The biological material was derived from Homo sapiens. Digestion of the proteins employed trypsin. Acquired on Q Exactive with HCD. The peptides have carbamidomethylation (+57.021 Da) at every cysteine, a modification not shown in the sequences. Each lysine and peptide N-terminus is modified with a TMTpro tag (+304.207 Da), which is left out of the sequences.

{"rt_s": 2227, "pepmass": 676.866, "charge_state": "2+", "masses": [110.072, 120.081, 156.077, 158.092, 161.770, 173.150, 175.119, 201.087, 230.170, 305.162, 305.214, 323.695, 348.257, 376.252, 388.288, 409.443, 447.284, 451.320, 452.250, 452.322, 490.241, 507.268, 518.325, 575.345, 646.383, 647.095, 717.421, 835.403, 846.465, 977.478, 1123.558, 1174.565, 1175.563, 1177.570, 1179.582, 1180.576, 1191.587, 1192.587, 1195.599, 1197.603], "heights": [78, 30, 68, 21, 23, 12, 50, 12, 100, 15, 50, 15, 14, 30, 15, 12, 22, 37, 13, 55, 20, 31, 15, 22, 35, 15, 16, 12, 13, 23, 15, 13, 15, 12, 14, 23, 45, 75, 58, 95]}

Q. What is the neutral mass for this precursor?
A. Subtract 1.00728 from the m/z and multiply the result by 2: 1351.717 Da.

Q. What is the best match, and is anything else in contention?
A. AAAGAAENAFR
Est. probability: 99%

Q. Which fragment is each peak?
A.
m/z 175.119: y1
m/z 507.268: y4
m/z 835.403: y8
m/z 977.478: y10
m/z 376.252: b1
m/z 447.284: b2
m/z 518.325: b3
m/z 575.345: b4
m/z 646.383: b5
m/z 717.421: b6
m/z 846.465: b7
m/z 158.092: y1-NH3
m/z 305.162: y2-NH3
m/z 490.241: y4-NH3
m/z 348.257: a1
m/z 120.081: immonium F
m/z 305.214: intact tag

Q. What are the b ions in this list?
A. b1, b2, b3, b4, b5, b6 and b7.

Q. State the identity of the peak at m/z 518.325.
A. It is b3 at m/z 518.325: the first 3 residues (AAA), charge 1+.

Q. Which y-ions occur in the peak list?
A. y1, y4, y8 and y10.

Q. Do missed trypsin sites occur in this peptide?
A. None present.